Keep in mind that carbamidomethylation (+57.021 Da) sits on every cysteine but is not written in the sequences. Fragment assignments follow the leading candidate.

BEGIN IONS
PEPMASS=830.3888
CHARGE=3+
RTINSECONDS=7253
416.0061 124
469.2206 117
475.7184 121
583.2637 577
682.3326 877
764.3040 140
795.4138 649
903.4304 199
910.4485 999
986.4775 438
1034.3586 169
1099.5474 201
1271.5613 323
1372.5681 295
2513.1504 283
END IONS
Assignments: 469.2206 y3, 583.2637 y4, 682.3326 y5, 795.4138 y6, 910.4485 y7, 1372.5681 y11, 903.4304 b7, 986.4775 b8-H2O, 1099.5474 b9-H2O
Ranking:
* LFDHLNYTLTDDMDIVNMYR (confidence 0.90)
Modifications: none; Explained intensity: 79%; Bond coverage: 7 of 19; Observed mass: 2488.145 Da

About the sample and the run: Sample origin: Salmonella enterica subsp. enterica serovar Typhimurium str. 14028S. Sample details: strain: 14028s (NCTC 12023); genotype: wild type; material: whole cell lysate; treatment: growth temperature 20 °C; medium: LB medium. Proteolysis was carried out with trypsin. For these measurements the instrument was Q Exactive.